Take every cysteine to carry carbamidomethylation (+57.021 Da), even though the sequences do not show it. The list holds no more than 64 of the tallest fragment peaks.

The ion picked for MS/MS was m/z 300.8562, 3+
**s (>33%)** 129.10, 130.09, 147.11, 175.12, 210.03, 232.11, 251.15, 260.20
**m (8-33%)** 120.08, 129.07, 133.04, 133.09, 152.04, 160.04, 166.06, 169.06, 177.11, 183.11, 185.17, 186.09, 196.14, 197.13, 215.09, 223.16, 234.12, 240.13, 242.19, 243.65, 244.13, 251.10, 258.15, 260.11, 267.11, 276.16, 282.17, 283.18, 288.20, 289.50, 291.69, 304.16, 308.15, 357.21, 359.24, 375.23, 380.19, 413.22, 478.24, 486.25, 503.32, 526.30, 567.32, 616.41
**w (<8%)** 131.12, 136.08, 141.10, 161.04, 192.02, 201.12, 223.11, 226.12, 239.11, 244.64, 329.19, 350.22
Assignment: GQVLKDLK
Posterior probability: 0.99
Runners-up: none in contention
Theoretical neutral mass: 899.5440 Da
Intensity explained: 32%
From protein: Alpha-2-macroglobulin (A2M, Q7SIH1)
Observed mass: 899.547 Da
Order not fixed by the main ion series: G1-Q2
Fragment assignments: 129.10 -> y1-H2O | 147.11 -> y1 | 260.20 -> y2 | 130.09 -> y1-NH3 | 375.23 -> y3 | 503.32 -> y4 | 186.09 -> b2 | 357.21 -> y3-H2O | 169.06 -> b2-NH3 | 242.19 -> y2-H2O | 616.41 -> y5 | 243.65 -> y4-NH3++

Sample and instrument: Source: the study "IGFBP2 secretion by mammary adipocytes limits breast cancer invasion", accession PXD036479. Sample source (organism): Homo sapiens. Proteolysis was carried out with trypsin. MS/MS on Q Exactive HF, fragmentation by HCD.